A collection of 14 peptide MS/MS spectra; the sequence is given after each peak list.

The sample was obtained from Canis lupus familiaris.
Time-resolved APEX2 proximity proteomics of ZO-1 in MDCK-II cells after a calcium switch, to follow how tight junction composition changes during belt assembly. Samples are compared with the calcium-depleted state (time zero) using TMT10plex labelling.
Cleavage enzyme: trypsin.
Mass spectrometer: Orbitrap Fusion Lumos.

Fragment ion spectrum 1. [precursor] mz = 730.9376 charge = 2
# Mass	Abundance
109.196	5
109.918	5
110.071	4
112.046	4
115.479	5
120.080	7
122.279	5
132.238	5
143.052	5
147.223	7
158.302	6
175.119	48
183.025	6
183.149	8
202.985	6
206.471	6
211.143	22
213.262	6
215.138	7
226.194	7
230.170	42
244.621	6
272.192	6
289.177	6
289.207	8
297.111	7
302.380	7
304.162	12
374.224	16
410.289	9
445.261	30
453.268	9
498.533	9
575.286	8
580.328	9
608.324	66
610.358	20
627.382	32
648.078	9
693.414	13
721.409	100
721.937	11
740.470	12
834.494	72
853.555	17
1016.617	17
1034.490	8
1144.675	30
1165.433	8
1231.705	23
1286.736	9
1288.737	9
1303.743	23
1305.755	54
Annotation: 175.119: y1 +R, 304.162: y2 +E, 627.382: y5 +PLL, 740.470: y6 +I, 853.555: y7 +L, 1016.617: y8 +Y, 1144.675: y10 +GA, 374.224: b2 +(tmt)-SG, 445.261: b3 +A, 608.324: b4 +Y, 721.409: b5 +L, 834.494: b6 +I, 610.358: y5-NH3, 289.207: a1, 580.328: a4, 693.414: a5, 721.937: p-H2O^2, 183.149: internal IP-CO, 211.143: internal IP, 453.268: internal PLLE, 230.170: whole tag
Leading candidate: (tmt)-SGAYLIPLLER
Confidence in the match: confident, 99%
Other contenders: none
Elemental formula: C65[13C]4H114N15[15N]O18 | From protein: Probable ATP-dependent RNA helicase DDX6 (DDX6, A0A8C0RCL5) | Observed mass: 1459.861 Da | Residues whose order the peaks leave open: P7-L9

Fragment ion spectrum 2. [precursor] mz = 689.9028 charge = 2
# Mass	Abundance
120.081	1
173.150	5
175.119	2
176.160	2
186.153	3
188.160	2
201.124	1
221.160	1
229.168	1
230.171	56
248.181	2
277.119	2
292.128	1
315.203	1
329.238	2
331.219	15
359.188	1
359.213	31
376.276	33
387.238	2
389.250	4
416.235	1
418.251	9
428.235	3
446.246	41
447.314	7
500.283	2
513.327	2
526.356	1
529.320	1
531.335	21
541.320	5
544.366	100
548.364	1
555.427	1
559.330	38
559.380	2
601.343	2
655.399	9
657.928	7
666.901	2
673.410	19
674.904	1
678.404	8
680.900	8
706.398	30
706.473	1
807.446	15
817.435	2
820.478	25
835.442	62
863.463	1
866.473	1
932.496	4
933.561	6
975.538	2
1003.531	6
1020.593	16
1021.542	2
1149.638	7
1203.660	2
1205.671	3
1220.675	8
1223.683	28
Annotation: 376.276: y1 +K(tmt), 447.314: y2 +A, 544.366: y3 +P, 673.410: y4 +E, 820.478: y5 +F, 933.561: y6 +I, 1020.593: y7 +S, 359.213: b1 +(tmt)-E, 446.246: b2 +S, 559.330: b3 +I, 706.398: b4 +F, 835.442: b5 +E, 932.496: b6 +P, 1003.531: b7 +A, 526.356: y3-H2O, 655.399: y4-H2O, 428.235: b2-H2O, 541.320: b3-H2O, 817.435: b5-H2O, 331.219: a1, 418.251: a2, 531.335: a3, 678.404: a4, 807.446: a5, 975.538: a7, 680.900: p-H2O^2, 201.124: internal SI, 277.119: internal FE, 120.081: immonium F, 230.171: whole tag
Leading candidate: (tmt)-ESIFEPAK(tmt)
Confidence in the match: confident, 99%
Other contenders: none
Elemental formula: C58[13C]8H105N11[15N]2O18 | Observed mass: 1377.791 Da | Residues whose order the peaks leave open: none

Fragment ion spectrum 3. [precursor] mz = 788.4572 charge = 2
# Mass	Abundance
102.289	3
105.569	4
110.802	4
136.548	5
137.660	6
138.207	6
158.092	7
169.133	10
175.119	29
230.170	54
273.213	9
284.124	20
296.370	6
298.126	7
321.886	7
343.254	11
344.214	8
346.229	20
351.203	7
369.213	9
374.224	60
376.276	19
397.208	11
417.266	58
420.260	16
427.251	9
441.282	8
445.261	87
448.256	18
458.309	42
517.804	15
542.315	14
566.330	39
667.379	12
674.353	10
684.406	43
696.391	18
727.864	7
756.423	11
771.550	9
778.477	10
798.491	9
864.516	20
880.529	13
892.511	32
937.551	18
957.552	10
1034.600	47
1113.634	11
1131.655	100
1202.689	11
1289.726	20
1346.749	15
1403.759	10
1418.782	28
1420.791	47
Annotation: 175.119: y1 +R, 458.309: y4 +GLI, 684.406: y6 +PE, 880.529: y8 +PV, 937.551: y9 +G, 1034.600: y10 +P, 517.804: y10^2, 1131.655: y11 +P, 566.330: y11^2, 1202.689: y12 +A, 1289.726: y13 +S, 374.224: b2 +(tmt)-GS, 445.261: b3 +A, 542.315: b4 +P, 696.391: b6 +PG, 892.511: b8 +PV, 158.092: y1-NH3, 441.282: y4-NH3, 667.379: y6-NH3, 1113.634: y11-H2O, 427.251: b3-H2O, 346.229: a2, 417.266: a3, 864.516: a8, 284.124: internal PEG, 351.203: internal PGPV, 397.208: internal PEGL, 448.256: internal PPGPV, 230.170: whole tag
Leading candidate: (tmt)-GSAPPGPVPEGLIR
Confidence in the match: confident, 99%
Other contenders: none
Elemental formula: C68[13C]4H119N18[15N]O20 | From protein: Glutathione S-transferase omega (GSTO1, A0A8C0TUD8) | Observed mass: 1574.900 Da | Residues whose order the peaks leave open: P7-V8, P9-E10, G11-I13

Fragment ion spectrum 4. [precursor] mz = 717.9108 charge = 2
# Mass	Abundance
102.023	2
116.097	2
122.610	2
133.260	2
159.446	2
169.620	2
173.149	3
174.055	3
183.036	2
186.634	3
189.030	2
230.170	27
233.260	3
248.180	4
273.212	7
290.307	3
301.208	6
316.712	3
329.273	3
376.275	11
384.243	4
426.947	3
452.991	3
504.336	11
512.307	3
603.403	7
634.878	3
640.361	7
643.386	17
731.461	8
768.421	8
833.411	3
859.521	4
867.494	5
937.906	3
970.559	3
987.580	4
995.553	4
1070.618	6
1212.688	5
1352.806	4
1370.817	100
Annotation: 376.275: y1 +K(tmt), 504.336: y2 +Q, 603.403: y3 +V, 731.461: y4 +Q, 859.521: y5 +Q, 987.580: y6 +Q, 301.208: b1 +(tmt)-A, 970.559: y6-NH3, 1070.618: y7-CH4SO, 384.243: b2-CH4SO, 512.307: b3-CH4SO, 640.361: b4-CH4SO, 768.421: b5-CH4SO, 867.494: b6-CH4SO, 995.553: b7-CH4SO, 273.212: a1, 230.170: whole tag
Leading candidate: (tmt)-AM(ox)QQQVQK(tmt)
Confidence in the match: confident, 99%
Other contenders: none
Elemental formula: C55[13C]8H109N15[15N]2O18S | From protein: Hsp70-binding protein 1 (HSPBP1, A0A8P0NYJ0) | Observed mass: 1433.807 Da | Residues whose order the peaks leave open: none

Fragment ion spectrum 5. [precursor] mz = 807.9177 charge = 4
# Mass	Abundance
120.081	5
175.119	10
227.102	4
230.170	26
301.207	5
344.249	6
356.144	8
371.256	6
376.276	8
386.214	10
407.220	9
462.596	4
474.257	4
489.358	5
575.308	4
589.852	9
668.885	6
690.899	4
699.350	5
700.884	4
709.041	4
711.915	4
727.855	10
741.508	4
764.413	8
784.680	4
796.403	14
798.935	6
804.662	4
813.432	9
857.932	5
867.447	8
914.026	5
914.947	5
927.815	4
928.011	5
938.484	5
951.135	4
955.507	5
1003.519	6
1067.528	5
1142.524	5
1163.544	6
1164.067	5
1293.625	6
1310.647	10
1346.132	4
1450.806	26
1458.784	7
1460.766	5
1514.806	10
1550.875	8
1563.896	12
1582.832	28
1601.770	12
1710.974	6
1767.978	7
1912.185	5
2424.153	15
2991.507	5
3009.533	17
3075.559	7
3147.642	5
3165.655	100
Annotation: 175.119: y1 +R, 386.214: y3 +PN, 813.432: y7, 407.220: y7^2, 955.507: y9 +AA, 1310.647: y12 +PEE, 727.855: y14^2 +GS, 1601.770: y15 +F, 857.932: y16^2 +L, 914.947: y17^2 +N, 2424.153: y24, 927.815: y25^3 +K(tmt), 301.207: b1 +(tmt)-A, 700.884: b10^2, 1514.806: b11 +N, 796.403: y7-NH3, 867.447: y8-NH3, 938.484: y9-NH3, 1067.528: y10-NH3, 1293.625: y12-NH3, 741.508: b3-CH4SO, 1450.806: b11-CH4SO, 1563.896: b12-CH4SO, 1767.978: b14-CH4SO, 356.144: internal PEE, 120.081: immonium F, 230.170: whole tag
Leading candidate: (tmt)-AM(ox)K(tmt)PPGGEASNLFGSPEEAAPSSRPNR
Confidence in the match: confident, 99%
Other contenders: none
Elemental formula: C132[13C]8H224N38[15N]2O45S | From protein: Jupiter microtubule associated homolog 2 (JPT2, A0A8C0RVW9) | Observed mass: 3227.642 Da | Residues whose order the peaks leave open: P4-S10, G14-S15, P16-E18, P21-R24, P25-N26

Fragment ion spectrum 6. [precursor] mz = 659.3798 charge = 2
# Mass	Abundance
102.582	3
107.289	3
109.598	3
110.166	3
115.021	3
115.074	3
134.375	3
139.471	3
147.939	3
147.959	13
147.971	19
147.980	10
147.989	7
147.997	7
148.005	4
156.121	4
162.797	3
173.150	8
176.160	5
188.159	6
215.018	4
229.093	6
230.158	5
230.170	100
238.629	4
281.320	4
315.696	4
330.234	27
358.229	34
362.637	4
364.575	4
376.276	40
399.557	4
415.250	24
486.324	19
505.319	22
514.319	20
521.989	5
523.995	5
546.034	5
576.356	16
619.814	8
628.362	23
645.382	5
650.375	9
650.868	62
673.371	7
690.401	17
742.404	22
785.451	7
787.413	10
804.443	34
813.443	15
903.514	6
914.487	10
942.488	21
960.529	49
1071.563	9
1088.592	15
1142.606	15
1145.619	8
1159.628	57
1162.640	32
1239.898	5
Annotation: 376.276: y1 +K(tmt), 505.319: y2 +E, 576.356: y3 +A, 690.401: y4 +N, 804.443: y5 +N, 903.514: y6 +V, 960.529: y7 +G, 358.229: b1 +(tmt)-Q, 415.250: b2 +G, 514.319: b3 +V, 628.362: b4 +N, 742.404: b5 +N, 813.443: b6 +A, 942.488: b7 +E, 673.371: y4-NH3, 787.413: y5-NH3, 330.234: a1, 486.324: a3, 785.451: a6, 914.487: a7, 650.375: p-H2O^2, 650.868: p-NH3^2, 229.093: internal NN, 230.170: whole tag
Leading candidate: (tmt)-QGVNNAEK(tmt)
Confidence in the match: confident, 99%
Other contenders: none
Elemental formula: C50[13C]8H98N14[15N]2O18 | Observed mass: 1316.745 Da | Residues whose order the peaks leave open: none

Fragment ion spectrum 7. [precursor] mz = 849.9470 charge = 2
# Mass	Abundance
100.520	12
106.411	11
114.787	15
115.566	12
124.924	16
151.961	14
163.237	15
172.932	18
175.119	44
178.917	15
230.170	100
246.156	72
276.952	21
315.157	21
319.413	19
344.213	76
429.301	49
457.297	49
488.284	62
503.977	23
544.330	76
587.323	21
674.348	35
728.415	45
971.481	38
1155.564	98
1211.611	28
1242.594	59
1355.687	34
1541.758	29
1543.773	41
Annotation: 175.119: y1 +R, 246.156: y2 +A, 488.284: y4 +LE, 674.348: y6 +AD, 971.481: y9 +PAE, 1155.564: y11 +PS, 1242.594: y12 +S, 1355.687: y13 +L, 344.213: b1 +(tmt)-N, 457.297: b2 +L, 544.330: b3 +S, 728.415: b5 +PS, 1211.611: b10, 429.301: a2, 230.170: whole tag
Leading candidate: (tmt)-NLSPSPAEADLEAR
Confidence in the match: confident, 99%
Other contenders: none
Elemental formula: C69[13C]4H120N19[15N]O26 | Observed mass: 1697.879 Da | Residues whose order the peaks leave open: P4-S5, P6-E8, A9-D10, L11-E12

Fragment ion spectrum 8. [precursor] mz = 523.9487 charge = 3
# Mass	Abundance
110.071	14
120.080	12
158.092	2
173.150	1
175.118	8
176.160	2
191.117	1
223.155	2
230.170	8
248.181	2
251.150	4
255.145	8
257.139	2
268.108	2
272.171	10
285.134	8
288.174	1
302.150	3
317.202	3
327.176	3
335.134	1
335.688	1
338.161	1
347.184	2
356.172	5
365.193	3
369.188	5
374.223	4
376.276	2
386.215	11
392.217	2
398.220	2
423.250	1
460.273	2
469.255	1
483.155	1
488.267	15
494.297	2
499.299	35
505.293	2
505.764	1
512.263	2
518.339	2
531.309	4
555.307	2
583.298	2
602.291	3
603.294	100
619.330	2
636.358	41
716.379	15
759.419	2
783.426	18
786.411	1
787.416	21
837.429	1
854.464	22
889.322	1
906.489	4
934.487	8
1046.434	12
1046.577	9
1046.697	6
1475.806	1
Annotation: 175.118: y1 +R, 272.171: y2 +P, 386.215: y3 +N, 499.299: y4 +L, 636.358: y5 +H, 783.426: y6 +F, 392.217: y6^2, 854.464: y7 +A, 317.202: b1 +(tmt)-S, 374.223: b2 +G, 488.267: b3 +N, 603.294: b4 +D, 716.379: b5 +I, 787.416: b6 +A, 934.487: b7 +F, 158.092: y1-NH3, 255.145: y2-NH3, 369.188: y3-NH3, 619.330: y5-NH3, 837.429: y7-NH3, 460.273: a3, 759.419: a6, 906.489: a7, 223.155: internal HL-CO, 251.150: internal HL, 257.139: internal FH-CO, 285.134: internal FH, 356.172: internal AFH, 365.193: internal HLN, 398.220: internal FHL, 469.255: internal IAFH, 512.263: internal FHLN, 110.071: immonium H, 120.080: immonium F, 230.170: whole tag
Leading candidate: (tmt)-SGNDIAFHLNPR
Confidence in the match: confident, 99%
Other contenders: none
Elemental formula: C66[13C]4H109N20[15N]O20 | Observed mass: 1568.824 Da | Residues whose order the peaks leave open: none

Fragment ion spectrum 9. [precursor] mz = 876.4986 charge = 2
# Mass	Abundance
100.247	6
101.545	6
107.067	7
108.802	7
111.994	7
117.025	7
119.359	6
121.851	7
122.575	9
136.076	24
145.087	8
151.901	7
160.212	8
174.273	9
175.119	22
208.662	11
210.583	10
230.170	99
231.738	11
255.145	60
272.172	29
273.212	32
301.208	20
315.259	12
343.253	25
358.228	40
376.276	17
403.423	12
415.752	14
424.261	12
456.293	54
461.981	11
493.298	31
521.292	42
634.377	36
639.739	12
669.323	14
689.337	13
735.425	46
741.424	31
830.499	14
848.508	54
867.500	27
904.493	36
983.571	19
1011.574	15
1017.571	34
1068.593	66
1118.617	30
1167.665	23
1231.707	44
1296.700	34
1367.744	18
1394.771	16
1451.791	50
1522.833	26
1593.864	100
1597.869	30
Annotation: 175.119: y1 +R, 272.172: y2 +P, 456.293: y4 +AL, 741.424: y7 +GVE, 904.493: y8 +Y, 1017.571: y9 +L, 1118.617: y10 +T, 1231.707: y11 +L, 1394.771: y12 +Y, 1451.791: y13 +G, 301.208: b1 +(tmt)-A, 358.228: b2 +G, 521.292: b3 +Y, 634.377: b4 +L, 735.425: b5 +T, 848.508: b6 +L, 1011.574: b7 +Y, 1068.593: b8 +G, 1167.665: b9 +V, 1296.700: b10 +E, 1367.744: b11 +A, 255.145: y2-NH3, 830.499: b6-H2O, 273.212: a1, 493.298: a3, 983.571: a7, 867.500: p-H2O^2, 136.076: immonium Y, 230.170: whole tag
Leading candidate: (tmt)-AGYLTLYGVEALPR
Confidence in the match: confident, 99%
Other contenders: none
Elemental formula: C79[13C]4H131N18[15N]O22 | From protein: Prostacyclin synthase (PTGIS, A0A8I3PJM8) | Observed mass: 1750.983 Da | Residues whose order the peaks leave open: none

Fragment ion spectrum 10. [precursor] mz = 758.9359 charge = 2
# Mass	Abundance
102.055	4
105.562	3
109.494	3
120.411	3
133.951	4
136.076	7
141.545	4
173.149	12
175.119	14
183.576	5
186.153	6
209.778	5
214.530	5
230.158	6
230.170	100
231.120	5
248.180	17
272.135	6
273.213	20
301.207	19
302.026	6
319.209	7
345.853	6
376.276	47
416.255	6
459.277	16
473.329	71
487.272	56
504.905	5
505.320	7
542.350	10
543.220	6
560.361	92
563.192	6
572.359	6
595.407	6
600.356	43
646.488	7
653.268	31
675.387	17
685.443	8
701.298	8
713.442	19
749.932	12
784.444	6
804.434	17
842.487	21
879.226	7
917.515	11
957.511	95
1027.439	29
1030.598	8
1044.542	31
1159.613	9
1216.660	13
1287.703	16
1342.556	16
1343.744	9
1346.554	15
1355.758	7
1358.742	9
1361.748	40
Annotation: 376.276: y1 +K(tmt), 473.329: y2 +P, 560.361: y3 +S, 675.387: y4 +D, 804.434: y5 +E, 917.515: y6 +L, 1030.598: y7 +L, 1216.660: y9 +GE, 301.207: b1 +(tmt)-A, 487.272: b3 +GE, 600.356: b4 +L, 713.442: b5 +L, 842.487: b6 +E, 957.511: b7 +D, 1044.542: b8 +S, 542.350: y3-H2O, 273.213: a1, 459.277: a3, 572.359: a4, 685.443: a5, 749.932: p-H2O^2, 102.055: immonium E, 230.170: whole tag
Leading candidate: (tmt)-AGELLEDSPK(tmt)
Confidence in the match: confident, 99%
Other contenders: none
Elemental formula: C61[13C]8H115N13[15N]2O22 | Observed mass: 1515.857 Da | Residues whose order the peaks leave open: G2-E3

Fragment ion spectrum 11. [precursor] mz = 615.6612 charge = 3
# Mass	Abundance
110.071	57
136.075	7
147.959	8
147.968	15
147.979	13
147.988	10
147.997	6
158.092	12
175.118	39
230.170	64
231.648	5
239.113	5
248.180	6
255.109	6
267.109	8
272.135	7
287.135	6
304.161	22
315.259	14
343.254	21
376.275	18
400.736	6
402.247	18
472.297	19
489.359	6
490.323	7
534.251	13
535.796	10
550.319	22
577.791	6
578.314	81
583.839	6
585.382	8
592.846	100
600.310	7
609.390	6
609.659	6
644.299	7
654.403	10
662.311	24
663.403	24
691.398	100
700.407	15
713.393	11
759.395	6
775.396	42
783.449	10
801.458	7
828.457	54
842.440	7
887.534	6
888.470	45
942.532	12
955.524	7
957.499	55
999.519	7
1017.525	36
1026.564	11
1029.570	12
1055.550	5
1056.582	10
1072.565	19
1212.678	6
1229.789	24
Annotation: 175.118: y1 +R, 304.161: y2 +E, 534.251: y4 +TE, 662.311: y5 +Q, 775.396: y6 +I, 888.470: y7 +L, 1017.525: y8 +E, 577.791: y9^2 +H, 578.314: b3 +(tmt)-QGY, 691.398: b4 +I, 828.457: b5 +H, 957.499: b6 +E, 535.796: b7^2 +L, 158.092: y1-NH3, 287.135: y2-NH3, 644.299: y5-H2O, 999.519: y8-H2O, 550.319: a3, 663.403: a4, 609.659: p-H2O^3, 239.113: internal HE-CO, 267.109: internal HE, 110.071: immonium H, 136.075: immonium Y, 230.170: whole tag
Leading candidate: (tmt)-QGYIHELIQTEER
Confidence in the match: confident, 99%
Other contenders: none
Elemental formula: C78[13C]4H130N21[15N]O26 | From protein: Intersectin 2 (ITSN2, A0A8C0RYE9) | Observed mass: 1843.962 Da | Residues whose order the peaks leave open: Q1-Y3, T10-E11

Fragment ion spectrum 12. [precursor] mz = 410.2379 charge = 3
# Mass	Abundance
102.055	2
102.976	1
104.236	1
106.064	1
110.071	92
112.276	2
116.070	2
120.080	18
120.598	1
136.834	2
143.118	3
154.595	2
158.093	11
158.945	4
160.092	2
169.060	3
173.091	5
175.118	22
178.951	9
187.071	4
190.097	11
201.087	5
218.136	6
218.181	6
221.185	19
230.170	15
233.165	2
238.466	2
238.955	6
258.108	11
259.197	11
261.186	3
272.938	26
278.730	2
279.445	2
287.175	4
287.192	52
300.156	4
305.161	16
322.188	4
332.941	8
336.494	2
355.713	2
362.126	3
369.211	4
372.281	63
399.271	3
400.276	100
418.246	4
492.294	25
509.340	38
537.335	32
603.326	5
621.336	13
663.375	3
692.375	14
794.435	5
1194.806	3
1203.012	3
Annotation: 175.118: y1 +R, 322.188: y2 +F, 492.294: y4 +GL, 621.336: y5 +E, 692.375: y6 +A, 287.192: b1 +(tmt)-G, 400.276: b2 +L, 537.335: b3 +H, 369.211: b5^2 +AE, 794.435: b6 +G, 158.093: y1-NH3, 305.161: y2-NH3, 418.246: y3-NH3, 603.326: y5-H2O, 259.197: a1, 372.281: a2, 509.340: a3, 169.060: internal EG-H2O, 173.091: internal AE-CO, 187.071: internal EG, 201.087: internal AE, 258.108: internal AEG, 300.156: internal EGL, 102.055: immonium E, 110.071: immonium H, 120.080: immonium F, 230.170: whole tag
Leading candidate: (tmt)-GLHAEGLFR
Confidence in the match: confident, 99%
Other contenders: none
Elemental formula: C53[13C]4H90N15[15N]O14 | Observed mass: 1227.692 Da | Residues whose order the peaks leave open: none

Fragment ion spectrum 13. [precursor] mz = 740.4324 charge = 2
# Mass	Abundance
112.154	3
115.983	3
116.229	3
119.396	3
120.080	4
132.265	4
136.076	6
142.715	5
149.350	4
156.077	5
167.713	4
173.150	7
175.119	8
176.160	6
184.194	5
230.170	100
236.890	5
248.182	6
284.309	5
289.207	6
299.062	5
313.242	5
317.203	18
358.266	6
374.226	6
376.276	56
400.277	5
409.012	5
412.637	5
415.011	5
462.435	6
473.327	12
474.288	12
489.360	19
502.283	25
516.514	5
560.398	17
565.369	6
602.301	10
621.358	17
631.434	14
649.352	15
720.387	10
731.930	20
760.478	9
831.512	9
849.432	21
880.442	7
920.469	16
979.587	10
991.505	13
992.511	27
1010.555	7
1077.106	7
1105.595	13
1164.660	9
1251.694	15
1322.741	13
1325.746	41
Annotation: 376.276: y1 +K(tmt), 489.360: y2 +L, 560.398: y3 +A, 631.434: y4 +A, 760.478: y5 +E, 831.512: y6 +A, 317.203: b1 +(tmt)-S, 374.226: b2 +G, 502.283: b3 +Q, 649.352: b4 +F, 720.387: b5 +A, 849.432: b6 +E, 920.469: b7 +A, 991.505: b8 +A, 358.266: y1-H2O, 289.207: a1, 474.288: a3, 621.358: a4, 120.080: immonium F, 230.170: whole tag
Leading candidate: (tmt)-SGQFAEAALK(tmt)
Confidence in the match: confident, 99%
Other contenders: none
Elemental formula: C61[13C]8H112N14[15N]2O19 | Observed mass: 1478.850 Da | Residues whose order the peaks leave open: none

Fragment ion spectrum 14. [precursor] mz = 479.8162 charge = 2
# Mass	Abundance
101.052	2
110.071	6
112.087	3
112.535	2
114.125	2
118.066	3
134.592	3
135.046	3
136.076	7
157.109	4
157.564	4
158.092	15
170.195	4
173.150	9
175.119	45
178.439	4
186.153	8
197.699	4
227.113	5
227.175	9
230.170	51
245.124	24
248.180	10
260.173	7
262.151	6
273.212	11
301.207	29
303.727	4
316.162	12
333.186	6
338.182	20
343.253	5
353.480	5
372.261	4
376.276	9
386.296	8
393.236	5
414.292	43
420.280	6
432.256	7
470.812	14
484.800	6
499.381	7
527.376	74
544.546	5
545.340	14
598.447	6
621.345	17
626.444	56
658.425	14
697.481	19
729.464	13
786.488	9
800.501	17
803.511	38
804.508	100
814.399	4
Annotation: 175.119: y1 +R, 262.151: y2 +S, 333.186: y3 +A, 432.256: y4 +V, 545.340: y5 +I, 658.425: y6 +L, 301.207: b1 +(tmt)-A, 414.292: b2 +L, 527.376: b3 +I, 626.444: b4 +V, 697.481: b5 +A, 157.109: y1-H2O, 158.092: y1-NH3, 245.124: y2-NH3, 316.162: y3-NH3, 273.212: a1, 386.296: a2, 499.381: a3, 598.447: a4, 470.812: p-H2O^2, 227.175: internal LI, 112.087: immonium R-NH3, 230.170: whole tag
Leading candidate: (tmt)-ALIVASR
Confidence in the match: confident, 99%
Other contenders: none
Elemental formula: C40[13C]4H80N11[15N]O11 | Observed mass: 957.618 Da | Residues whose order the peaks leave open: none